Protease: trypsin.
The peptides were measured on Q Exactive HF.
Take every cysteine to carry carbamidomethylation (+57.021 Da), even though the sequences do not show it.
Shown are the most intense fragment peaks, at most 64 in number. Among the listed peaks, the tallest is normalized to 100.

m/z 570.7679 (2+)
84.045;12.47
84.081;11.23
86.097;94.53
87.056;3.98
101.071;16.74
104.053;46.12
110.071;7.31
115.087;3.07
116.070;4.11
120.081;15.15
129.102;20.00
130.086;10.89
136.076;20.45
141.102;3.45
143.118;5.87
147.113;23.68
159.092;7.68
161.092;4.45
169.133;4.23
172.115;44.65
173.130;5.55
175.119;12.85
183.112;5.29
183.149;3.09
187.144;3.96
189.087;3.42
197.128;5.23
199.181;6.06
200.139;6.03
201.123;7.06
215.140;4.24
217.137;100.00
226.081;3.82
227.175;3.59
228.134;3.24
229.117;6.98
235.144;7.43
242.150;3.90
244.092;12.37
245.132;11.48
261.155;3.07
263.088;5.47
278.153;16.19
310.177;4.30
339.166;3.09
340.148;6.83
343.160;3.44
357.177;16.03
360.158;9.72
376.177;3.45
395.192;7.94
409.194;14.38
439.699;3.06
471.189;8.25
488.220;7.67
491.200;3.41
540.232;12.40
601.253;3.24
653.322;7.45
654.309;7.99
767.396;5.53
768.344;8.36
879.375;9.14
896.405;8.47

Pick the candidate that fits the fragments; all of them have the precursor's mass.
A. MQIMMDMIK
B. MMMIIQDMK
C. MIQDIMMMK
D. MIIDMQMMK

Select C (MIQDIMMMK). b and y ions matched to peaks: 2 for A, 3 for B, 9 for C and 5 for D.

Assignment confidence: 99%
Identified fragments: 84.05: imm(Q-NH3), 84.08: imm(K-NH3), 86.10: imm(L/I), 101.07: imm(Q), 104.05: imm(M), 129.10: y1-H2O, 130.09: y1-NH3, 147.11: y1, 201.12: DI-CO internal, 217.14: a2, 229.12: DI internal, 242.15: IQ internal, 244.09: QD internal, 245.13: b2, 263.09: MM internal, 278.15: y2, 357.18: IQD internal, 360.16: DIM internal, 409.19: y3, 439.70: y7-H2O²⁺, 471.19: b4-NH3, 488.22: b4, 491.20: DIMM internal, 540.23: y4, 653.32: y5, 768.34: y6, 879.38: y7-NH3, 896.41: y7